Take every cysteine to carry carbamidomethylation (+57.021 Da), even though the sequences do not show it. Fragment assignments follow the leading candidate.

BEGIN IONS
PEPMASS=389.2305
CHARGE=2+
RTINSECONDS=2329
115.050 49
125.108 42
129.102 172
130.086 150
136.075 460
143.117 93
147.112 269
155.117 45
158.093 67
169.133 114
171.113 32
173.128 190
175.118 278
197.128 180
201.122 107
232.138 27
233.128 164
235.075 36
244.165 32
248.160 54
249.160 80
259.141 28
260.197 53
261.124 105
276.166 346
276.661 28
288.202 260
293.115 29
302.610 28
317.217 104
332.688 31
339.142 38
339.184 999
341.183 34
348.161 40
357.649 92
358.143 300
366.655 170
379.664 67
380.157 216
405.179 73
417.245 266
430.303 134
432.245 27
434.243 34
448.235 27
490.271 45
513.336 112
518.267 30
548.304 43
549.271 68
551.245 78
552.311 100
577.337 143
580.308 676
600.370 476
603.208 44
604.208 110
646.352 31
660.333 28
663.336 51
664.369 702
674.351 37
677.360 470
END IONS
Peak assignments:
147.112: y1
260.197: y2
317.217: y3
430.303: y4
577.337: y5
664.369: y6
332.688: y6²⁺
201.122: b2
348.161: b3
518.267: b5
129.102: y1-H2O
130.086: y1-NH3
513.336: y5-CH4SO
600.370: y6-CH4SO
646.352: y6-H2O
173.128: a2
490.271: a5
405.179: SM(+15.99)LG internal
Best hit: LSM(+15.99)LGIK (0.75) or LSM(+15.99)LGLK (0.20)

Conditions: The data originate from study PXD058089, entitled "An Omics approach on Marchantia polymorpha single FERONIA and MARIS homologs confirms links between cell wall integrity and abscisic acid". Organism(s): Marchantia polymorpha. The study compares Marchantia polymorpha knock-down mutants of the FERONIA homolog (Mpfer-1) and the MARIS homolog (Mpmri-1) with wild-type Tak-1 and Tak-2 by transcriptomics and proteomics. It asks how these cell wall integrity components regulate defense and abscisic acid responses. Sample conditions: run type: fraction series; material: thallus with rhizoids; pooled conditions: Tak-1, Tak-2, Mpfer-1, Mpmri-1; extract: strong cation exchange fractionation; fraction: SCX fraction 6. Protease: trypsin. The instrument in this experiment was Q Exactive Plus; ions were fragmented by HCD.